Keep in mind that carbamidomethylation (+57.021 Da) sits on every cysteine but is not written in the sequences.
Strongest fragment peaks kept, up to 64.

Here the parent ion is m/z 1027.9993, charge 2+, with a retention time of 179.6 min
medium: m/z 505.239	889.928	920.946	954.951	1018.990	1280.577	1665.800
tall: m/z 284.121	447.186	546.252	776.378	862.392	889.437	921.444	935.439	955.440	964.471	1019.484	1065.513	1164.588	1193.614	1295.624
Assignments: 1193.614 -> y9, 1665.800 -> y13, 935.439 -> y15++, 505.239 -> b5, 862.392 -> b8, 1280.577 -> b11, 889.437 -> b15++, 954.951 -> b16++, 1018.990 -> precursor-H2O++, 1019.484 -> precursor-NH3++
Top hit: GKGFDLEDFRDQLQQMK [fairly high, 90%]
Mods: none
Formula: C89H139N25O29S
Calculated mass: 2053.9891 Da
Precursor mass error: -2.5 ppm
Matched intensity: 36%
Bonds covered: 7 of 16
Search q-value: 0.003
Taxon: Pseudomonas putida
Observed mass: 2053.984 Da

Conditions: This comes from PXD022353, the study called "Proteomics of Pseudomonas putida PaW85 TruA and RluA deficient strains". Source organism: Pseudomonas putida KT2440. Recorded for this sample: strain: PaW85 (KT2440 isogenic); material: whole cells; genotype: rluA deletion; medium: M9 glucose + casamino acids; time: mid-log phase. Protein cleavage by trypsin. The measurements were made on LTQ Orbitrap XL.